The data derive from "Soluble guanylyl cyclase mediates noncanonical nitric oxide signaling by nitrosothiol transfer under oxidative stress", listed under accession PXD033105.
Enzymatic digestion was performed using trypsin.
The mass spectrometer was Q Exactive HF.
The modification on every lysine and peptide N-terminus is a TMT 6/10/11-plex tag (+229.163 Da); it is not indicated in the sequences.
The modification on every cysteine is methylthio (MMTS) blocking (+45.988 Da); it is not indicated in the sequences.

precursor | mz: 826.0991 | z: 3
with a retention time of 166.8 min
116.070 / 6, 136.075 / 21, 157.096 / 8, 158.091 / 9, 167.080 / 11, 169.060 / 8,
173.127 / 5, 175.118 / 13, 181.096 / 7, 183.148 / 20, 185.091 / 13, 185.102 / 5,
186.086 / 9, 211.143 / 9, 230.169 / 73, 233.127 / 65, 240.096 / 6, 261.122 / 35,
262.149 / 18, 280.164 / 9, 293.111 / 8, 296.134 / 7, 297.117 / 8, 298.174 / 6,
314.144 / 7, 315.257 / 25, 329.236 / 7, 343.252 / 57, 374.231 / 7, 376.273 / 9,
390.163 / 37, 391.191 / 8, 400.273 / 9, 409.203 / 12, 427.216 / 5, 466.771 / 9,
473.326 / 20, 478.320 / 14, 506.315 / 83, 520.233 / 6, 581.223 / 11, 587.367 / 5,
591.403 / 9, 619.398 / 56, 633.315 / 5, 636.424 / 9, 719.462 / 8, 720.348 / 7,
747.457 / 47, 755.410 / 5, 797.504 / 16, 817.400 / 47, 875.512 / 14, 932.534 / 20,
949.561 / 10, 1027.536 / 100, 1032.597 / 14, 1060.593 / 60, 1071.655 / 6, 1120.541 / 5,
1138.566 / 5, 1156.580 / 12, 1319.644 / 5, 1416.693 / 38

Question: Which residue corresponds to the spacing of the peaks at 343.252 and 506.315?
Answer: Taking the difference yields 163.063, in agreement with tyrosine (Y), residue mass 163.063.

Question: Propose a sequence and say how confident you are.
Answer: LYLQQGQPYEPLPSLEESR [0.99]

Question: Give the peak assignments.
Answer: immonium Y 136.075; int. PS-CO 157.096; y1-NH3 158.091; int. PS-H2O 167.080; y1 175.118; int. PL-CO 183.148; int. PS 185.091; int. QG 186.086; int. PL 211.143; tag ion 230.169; int. PY-CO 233.127; int. PY 261.122; y2 262.149; int. LPS-H2O 280.164; int. YE 293.111; int. LPS 298.174; int. QQG 314.144; a1 315.257; b1 343.252; int. PYE 390.163; y3 391.191; y7^2 409.203; int. PSLE 427.216; a2 478.320; b2 506.315; y4 520.233; a3 591.403; b3 619.398; y5 633.315; a4 719.462; y6 720.348; b4 747.457; y7 817.400; b5 875.512; b6 932.534; y9 1027.536; a7 1032.597; b7 1060.593; y10-H2O 1138.566; y10 1156.580; y11 1319.644; y12 1416.693